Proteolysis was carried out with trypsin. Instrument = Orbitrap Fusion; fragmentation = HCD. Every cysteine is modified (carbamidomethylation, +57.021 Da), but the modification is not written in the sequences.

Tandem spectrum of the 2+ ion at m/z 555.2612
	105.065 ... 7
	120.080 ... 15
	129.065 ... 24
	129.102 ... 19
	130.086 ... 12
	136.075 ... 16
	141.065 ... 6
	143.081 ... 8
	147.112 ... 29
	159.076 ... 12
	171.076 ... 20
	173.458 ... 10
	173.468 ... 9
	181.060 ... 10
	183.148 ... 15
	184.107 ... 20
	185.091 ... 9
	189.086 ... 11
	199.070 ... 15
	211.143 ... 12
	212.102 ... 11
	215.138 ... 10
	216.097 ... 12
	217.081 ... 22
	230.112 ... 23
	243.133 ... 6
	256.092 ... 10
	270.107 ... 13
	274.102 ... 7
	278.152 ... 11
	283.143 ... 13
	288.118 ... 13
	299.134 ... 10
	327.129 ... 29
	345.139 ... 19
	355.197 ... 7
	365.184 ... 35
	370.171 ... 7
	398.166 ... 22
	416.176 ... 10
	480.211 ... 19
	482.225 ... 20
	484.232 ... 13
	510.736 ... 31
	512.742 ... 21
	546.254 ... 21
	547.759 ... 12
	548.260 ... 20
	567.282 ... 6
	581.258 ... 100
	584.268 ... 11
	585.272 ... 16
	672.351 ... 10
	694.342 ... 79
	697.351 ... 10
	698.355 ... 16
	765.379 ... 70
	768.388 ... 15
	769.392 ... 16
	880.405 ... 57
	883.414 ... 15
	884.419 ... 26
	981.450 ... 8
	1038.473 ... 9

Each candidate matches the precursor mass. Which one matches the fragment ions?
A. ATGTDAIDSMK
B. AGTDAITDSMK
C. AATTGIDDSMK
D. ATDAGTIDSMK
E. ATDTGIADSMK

Candidate B: AGTDAITDSMK. b and y ions matched in the spectrum: 7 for A, 14 for B, 7 for C, 8 for D and 6 for E.

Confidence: firm, 99%
Fragment annotation:
581.258: y5
694.342: y6
765.379: y7
880.405: y8
365.184: y3
510.736: y10-H2O++
147.112: y1
327.129: b4-H2O
129.065: b2
230.112: b3
217.081: int TD
398.166: b5-H2O
546.254: precursor-H2O++
482.225: y9-H2O++
129.102: y1-H2O
345.139: b4
480.211: y4
199.070: int TD-H2O
288.118: int TDA
270.107: int TDA-H2O
130.086: y1-NH3
159.076: int GT
189.086: int TD-CO
278.152: y2
212.102: b3-H2O
215.138: int IT
256.092: int GTD-H2O
416.176: b5
1038.473: y10
981.450: y9
274.102: int GTD
141.065: int GT-H2O